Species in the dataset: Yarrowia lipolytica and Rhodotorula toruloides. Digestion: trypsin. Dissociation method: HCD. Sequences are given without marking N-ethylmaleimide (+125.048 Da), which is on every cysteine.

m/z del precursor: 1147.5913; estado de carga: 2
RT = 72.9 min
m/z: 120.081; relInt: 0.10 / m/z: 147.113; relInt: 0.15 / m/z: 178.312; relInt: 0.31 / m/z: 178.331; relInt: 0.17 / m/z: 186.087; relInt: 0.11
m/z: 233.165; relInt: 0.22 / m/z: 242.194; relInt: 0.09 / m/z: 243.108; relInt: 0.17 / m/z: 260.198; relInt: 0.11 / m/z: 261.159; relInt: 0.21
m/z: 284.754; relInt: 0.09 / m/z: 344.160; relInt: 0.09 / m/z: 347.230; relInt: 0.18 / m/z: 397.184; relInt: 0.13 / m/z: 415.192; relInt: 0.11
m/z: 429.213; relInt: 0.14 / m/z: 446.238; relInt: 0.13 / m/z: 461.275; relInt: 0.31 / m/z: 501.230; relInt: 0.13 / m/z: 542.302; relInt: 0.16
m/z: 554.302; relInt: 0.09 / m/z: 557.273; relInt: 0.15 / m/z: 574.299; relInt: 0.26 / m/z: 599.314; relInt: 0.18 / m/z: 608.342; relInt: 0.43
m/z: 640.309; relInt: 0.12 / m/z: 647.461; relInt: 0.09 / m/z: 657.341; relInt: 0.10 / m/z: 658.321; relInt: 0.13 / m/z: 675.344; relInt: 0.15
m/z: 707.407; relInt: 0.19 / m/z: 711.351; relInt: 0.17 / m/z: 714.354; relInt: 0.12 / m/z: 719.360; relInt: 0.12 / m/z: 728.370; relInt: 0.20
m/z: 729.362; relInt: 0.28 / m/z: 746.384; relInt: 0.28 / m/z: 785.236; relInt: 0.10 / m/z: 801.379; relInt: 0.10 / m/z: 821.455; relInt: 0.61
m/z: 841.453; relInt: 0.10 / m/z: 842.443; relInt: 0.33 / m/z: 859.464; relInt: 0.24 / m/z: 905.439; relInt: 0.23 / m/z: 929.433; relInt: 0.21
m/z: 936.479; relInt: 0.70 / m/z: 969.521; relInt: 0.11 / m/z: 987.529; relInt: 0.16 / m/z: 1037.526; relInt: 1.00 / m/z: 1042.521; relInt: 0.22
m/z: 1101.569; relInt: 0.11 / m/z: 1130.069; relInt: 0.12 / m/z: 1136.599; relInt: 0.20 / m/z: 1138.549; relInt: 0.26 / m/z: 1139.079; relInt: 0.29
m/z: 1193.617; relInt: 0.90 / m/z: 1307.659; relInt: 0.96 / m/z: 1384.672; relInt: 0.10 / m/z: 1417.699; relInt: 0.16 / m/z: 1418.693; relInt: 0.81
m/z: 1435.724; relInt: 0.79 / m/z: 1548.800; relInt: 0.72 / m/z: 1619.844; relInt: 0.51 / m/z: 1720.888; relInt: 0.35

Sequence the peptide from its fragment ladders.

The neutral mass calculated from the precursor m/z 1147.5913 and charge 2+ is 2293.168 Da.

y-ion ladder, read starting at the C-terminus, from H2O plus a proton (19.018):
y1 147.113: +128.095 = K
y2 260.198: +113.085 = L/I
y3 347.230: +87.032 = S
y4 461.275: +114.045 = N
y5 608.342: +147.067 = F
y6 707.407: +99.065 = V
y7 821.455: +114.048 = N
y8 936.479: +115.024 = D
y9 1037.526: +101.047 = T
y10 1136.599: +99.073 = V
y11 1193.617: +57.018 = G
y12 1307.659: +114.042 = N
y13 1435.724: +128.065 = Q
y14 1548.800: +113.076 = L/I
y15 1619.844: +71.044 = A
y16 1720.888: +101.044 = T
Remainder from the last y ion to MH+: 573.29 = an unread stretch

The b series is read from the N-terminus and starts from a proton (1.007):
b2 261.159: +260.152 = possibly F + L/I (order not shown)
b4 446.238: +185.079 = possibly A + N, or G + Q (order not shown)
b5 574.299: +128.061 = Q
b6 675.344: +101.045 = T
b7 746.384: +71.040 = A
b8 859.464: +113.080 = L/I
b9 987.529: +128.065 = Q
b10 1101.569: +114.040 = N

Sequence with mass gaps: <gap 260.152><gap 185.079>QTALQNGVTDNVFNSLK. I and L are not distinguished.

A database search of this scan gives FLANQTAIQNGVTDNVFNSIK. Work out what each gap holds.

FL weighs 260.152, for the gap of 260.152.
AN weighs 185.080, for the gap of 185.079.
Whole peptide: calculated 2293.170 Da, measured 2293.168.

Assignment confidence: near certain, 99%
Interpreted peaks: imm F 120.081; y1+ 147.113; int AN 186.087; a2+ 233.165; int NQ 243.108; y2+ 260.198; b2+ 261.159; int NQT 344.160; y3+ 347.230; int ANQT 415.192; b4-NH3+ 429.213; b4+ 446.238; y4+ 461.275; b5-NH3+ 557.273; b5+ 574.299; y5+ 608.342; b6-H2O+ 657.341; b6-NH3+ 658.321; b6+ 675.344; y6+ 707.407; b7-H2O+ 728.370; b7-NH3+ 729.362; b7+ 746.384; y7+ 821.455; b8-H2O+ 841.453; b8-NH3+ 842.443; b8+ 859.464; y8+ 936.479; b9-H2O+ 969.521; b9+ 987.529; y9+ 1037.526; b10+ 1101.569; y10+ 1136.599; precursor-NH3++ 1139.079; y11+ 1193.617; y12+ 1307.659; y13-H2O+ 1417.699; y13-NH3+ 1418.693; y13+ 1435.724; y14+ 1548.800; y15+ 1619.844; y16+ 1720.888